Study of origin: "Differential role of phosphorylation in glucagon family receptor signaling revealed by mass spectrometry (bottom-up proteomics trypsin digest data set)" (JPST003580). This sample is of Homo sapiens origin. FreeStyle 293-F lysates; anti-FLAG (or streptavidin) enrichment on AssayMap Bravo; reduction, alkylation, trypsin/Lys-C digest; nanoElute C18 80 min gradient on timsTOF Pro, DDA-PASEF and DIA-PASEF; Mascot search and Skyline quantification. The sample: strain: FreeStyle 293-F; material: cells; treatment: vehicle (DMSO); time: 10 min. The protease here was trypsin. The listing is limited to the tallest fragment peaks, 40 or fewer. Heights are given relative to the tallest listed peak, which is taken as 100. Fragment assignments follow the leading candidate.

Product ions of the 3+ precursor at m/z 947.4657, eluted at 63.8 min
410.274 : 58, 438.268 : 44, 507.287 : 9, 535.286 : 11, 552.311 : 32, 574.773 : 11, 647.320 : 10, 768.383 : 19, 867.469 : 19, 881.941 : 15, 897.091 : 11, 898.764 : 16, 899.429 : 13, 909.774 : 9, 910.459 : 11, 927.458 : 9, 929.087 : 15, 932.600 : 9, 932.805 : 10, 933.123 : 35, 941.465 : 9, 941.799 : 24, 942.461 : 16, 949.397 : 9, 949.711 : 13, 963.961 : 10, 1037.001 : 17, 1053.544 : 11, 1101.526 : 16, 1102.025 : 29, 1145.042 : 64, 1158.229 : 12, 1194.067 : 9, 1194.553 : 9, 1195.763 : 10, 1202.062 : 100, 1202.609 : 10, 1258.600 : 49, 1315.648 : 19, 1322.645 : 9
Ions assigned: y8 867.469 | y9 1053.544 | y15 2+ 881.941 | y17 2+ 1037.001 | y18 2+ 1101.526 | y19 2+ 1145.042 | y20 2+ 1202.062 | y21 2+ 1258.600 | b4 438.268 | b5 552.311 | b7 768.383 | b5-NH3 535.286 | a4 410.274 | p-H2O 3+ 941.465 | p-NH3 3+ 941.799 | y18 2+ 13C 1102.025
Possible identities:
  (cam)-GPLINSEFYTGWLDHWGQPHSTIK 35%